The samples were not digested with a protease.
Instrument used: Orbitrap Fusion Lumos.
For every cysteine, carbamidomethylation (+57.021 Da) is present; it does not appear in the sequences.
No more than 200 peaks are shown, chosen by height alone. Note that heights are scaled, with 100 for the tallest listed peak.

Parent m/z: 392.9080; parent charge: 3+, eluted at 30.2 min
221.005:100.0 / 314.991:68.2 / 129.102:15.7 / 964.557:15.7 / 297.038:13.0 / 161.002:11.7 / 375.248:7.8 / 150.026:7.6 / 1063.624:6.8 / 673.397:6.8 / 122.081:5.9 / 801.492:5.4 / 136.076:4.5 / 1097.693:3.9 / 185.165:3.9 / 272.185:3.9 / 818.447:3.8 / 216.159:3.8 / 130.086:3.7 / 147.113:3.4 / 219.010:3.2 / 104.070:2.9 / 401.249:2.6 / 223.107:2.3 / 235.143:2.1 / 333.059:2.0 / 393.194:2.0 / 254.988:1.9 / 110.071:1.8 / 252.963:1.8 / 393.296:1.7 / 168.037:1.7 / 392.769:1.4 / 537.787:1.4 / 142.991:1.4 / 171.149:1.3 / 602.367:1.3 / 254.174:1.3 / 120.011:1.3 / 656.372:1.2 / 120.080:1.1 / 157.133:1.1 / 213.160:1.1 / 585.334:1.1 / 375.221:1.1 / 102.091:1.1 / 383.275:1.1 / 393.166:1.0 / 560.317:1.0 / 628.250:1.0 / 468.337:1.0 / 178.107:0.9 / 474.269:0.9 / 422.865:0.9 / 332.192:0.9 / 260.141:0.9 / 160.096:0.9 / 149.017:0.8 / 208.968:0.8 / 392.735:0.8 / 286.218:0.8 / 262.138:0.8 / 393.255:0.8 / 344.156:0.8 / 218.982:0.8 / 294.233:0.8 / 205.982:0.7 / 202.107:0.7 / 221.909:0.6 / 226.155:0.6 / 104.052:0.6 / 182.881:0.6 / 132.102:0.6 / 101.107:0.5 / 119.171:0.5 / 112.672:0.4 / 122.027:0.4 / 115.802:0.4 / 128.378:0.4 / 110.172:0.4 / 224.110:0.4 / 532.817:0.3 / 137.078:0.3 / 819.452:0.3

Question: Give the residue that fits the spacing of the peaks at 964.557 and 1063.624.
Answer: It works out to 99.067, which fits valine (V) (residue mass 99.068).

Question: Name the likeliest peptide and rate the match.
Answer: IVYKIRAADK (confident)

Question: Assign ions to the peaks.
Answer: 101.107 Imm-K | 129.102 y1-H2O | 130.086 y1-NH3 | 136.076 Imm-Y | 137.078 Imm-Y isotope | 147.113 y1 | 185.165 a2 | 213.160 b2 | 262.138 y2 | 401.249 y7++ | 474.269 y8-NH3++ | 560.317 y5 | 656.372 y6-NH3 | 673.397 y6 | 801.492 y7 | 964.557 y8 | 1063.624 y9

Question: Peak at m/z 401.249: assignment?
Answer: The ion observed at m/z 401.249 is y7++. It represents the last 7 residues (KIRAADK), charge 2+.